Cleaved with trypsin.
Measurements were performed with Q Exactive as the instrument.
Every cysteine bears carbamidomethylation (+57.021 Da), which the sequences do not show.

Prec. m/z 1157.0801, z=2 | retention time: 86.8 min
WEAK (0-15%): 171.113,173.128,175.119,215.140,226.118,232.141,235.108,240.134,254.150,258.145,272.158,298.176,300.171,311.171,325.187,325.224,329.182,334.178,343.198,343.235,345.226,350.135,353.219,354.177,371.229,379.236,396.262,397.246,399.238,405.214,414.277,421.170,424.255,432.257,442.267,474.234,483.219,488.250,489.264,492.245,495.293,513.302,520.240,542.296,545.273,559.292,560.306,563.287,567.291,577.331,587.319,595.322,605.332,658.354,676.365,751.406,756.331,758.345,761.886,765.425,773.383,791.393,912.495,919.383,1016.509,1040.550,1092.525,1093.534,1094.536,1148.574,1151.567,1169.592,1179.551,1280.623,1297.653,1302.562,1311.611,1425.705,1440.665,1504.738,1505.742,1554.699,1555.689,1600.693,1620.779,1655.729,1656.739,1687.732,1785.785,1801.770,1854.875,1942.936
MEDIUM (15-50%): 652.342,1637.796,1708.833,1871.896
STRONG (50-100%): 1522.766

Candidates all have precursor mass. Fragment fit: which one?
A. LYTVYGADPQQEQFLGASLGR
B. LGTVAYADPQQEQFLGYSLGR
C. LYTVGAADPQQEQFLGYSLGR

Answer: B
Matching b and y ions: 6 for A, 26 for B and 20 for C.

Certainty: 99%
Interpreted peaks:
y13: 1522.766
y14: 1637.796
y15: 1708.833
y6: 652.342
y16: 1871.896
y4: 432.257
y7: 765.425
b5-H2O: 424.255
y17: 1942.936
b3-H2O: 254.150
y9: 1040.550
b3: 272.158
y10: 1169.592
internal GTVA: 329.182
y8: 912.495
y13^2: 761.886
b8: 791.393
b6-H2O: 587.319
b4-H2O: 353.219
y2: 232.141
y11: 1297.653
b5: 442.267
internal GTV-H2O: 240.134
b7-H2O: 658.354
b8-H2O: 773.383
y13-NH3: 1505.742
y3: 345.226
a4: 343.235
y5: 595.322
b4: 371.229
internal AY: 235.108
y12: 1425.705
y1: 175.119
internal PQ: 226.118
internal GTV: 258.145
internal PQQ: 354.177
b6: 605.332
internal YAD: 350.135
a6: 577.331
internal PQQEQF: 758.345
internal VAY: 334.178
internal AYAD: 421.170
internal PQQE: 483.219
y13-H2O: 1504.738
y11-NH3: 1280.623
b7: 676.365
y14-NH3: 1620.779
b2: 171.113
internal VAYA: 405.214
precursor-NH3^2: 1148.574
y16-NH3: 1854.875
b10: 1016.509
Another precursor seems to contribute: WLVLNSPSNPSGAAYAFDEM(+15.99)K/2 at m/z 1157.05, with b2 300.171, b3 399.238, y7 919.383, y12 1302.562, y15 1600.693, y16 1687.732, y17 1801.770